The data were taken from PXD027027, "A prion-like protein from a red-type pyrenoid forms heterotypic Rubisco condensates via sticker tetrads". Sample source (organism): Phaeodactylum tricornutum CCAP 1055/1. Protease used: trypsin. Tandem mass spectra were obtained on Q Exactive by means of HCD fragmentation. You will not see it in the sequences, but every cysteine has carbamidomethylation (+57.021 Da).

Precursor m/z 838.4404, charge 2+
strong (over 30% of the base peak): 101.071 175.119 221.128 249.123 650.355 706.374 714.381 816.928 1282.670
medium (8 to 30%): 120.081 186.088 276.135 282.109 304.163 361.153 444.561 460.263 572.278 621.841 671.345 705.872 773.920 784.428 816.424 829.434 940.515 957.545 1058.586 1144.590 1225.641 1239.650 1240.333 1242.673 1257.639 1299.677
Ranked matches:
* TFQGP(ox)ATGVIVERER - 0.75
Marked peaks:
Q immonium 101.071
F immonium 120.081
y1 175.119
internal-QG 186.088
a2 221.128
b2 249.123
internal-FQ 276.135
y2 304.163
y3 460.263
y4-NH3 572.278
y11(2+) 621.841
y12(2+) 650.355
y5-NH3 671.345
y13-NH3(2+) 705.872
y13-NH3(2+) 13C 706.374
y13(2+) 714.381
y6-NH3 784.428
precursor-H2O(2+) 829.434
y8-NH3 940.515
y8 957.545
y9 1058.586
y11-NH3 1225.641
y11 1242.673
y12-NH3 1282.670
y12 1299.677